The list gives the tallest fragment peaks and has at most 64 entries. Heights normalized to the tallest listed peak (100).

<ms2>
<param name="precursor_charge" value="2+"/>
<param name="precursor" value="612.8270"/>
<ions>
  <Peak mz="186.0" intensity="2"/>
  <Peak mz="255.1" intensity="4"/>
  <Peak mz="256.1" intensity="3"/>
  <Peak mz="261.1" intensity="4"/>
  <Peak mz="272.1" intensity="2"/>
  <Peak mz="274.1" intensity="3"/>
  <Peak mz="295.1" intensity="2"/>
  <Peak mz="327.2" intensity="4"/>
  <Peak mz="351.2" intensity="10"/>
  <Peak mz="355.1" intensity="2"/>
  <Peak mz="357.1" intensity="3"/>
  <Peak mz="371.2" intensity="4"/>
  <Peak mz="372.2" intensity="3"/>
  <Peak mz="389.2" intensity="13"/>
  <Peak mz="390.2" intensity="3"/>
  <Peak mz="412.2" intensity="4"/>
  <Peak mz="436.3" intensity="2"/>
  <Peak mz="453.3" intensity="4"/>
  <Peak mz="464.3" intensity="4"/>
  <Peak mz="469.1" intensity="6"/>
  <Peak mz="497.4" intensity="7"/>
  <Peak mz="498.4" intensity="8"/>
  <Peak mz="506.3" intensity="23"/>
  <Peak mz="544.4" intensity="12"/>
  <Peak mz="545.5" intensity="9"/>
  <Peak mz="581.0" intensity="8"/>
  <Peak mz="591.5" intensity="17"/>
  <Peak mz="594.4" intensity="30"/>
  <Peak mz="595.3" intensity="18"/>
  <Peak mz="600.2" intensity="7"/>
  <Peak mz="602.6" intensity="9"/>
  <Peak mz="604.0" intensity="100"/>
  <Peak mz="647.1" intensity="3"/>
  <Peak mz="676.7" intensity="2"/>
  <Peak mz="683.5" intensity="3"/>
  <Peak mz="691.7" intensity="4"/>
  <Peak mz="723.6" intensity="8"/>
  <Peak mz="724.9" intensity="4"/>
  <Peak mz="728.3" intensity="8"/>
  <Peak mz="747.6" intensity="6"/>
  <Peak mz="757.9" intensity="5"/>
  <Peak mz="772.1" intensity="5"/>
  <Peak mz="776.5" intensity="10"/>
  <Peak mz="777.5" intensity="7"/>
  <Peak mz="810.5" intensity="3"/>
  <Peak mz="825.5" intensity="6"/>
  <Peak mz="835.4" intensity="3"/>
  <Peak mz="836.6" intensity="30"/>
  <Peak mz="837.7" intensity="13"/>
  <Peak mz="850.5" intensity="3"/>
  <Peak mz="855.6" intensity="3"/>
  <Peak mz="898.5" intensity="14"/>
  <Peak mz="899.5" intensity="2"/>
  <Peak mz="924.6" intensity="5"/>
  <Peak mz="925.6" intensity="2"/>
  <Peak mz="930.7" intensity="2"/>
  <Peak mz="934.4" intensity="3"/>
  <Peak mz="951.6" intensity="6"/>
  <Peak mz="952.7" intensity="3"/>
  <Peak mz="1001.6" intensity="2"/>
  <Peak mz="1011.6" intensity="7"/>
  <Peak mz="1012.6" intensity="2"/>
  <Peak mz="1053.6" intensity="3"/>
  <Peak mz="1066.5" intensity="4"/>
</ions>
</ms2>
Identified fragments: {"precursor-H2O++": 604.0, "y9++": 506.3, "y8": 898.5, "y6": 728.3, "y5": 600.2, "b5": 497.4, "y9": 1011.6, "b3": 327.2, "y4": 453.3, "y8 isotope": 899.5, "y9 isotope": 1012.6, "y2": 295.1, "y4-NH3": 436.3}
Candidate: NVIGLQM[+15.9949]GTNR[+6.0201] [very strong, 99%]
Chemical formula: C43[13C]6H87N17O17S | Error: +0.5 ppm | Intensity explained: 36% | Cleavages seen: 6 of 10 | Protein: Transgelin-2 (TAGLN2, P37802) | Residues: 172-182 | Organism: Homo sapiens | Residues the ladder does not order: N1-V2, G4-L5, G8-T9, N10-R11

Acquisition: The sample is from Homo sapiens. Recorded for this sample: strain: Flp-In T-REx 293; material: cells; time: 3 h induction. The proteins had been digested by trypsin. Spectra were acquired on LTQ Orbitrap Elite. Expect fragment mass errors of up to 0.5 m/z.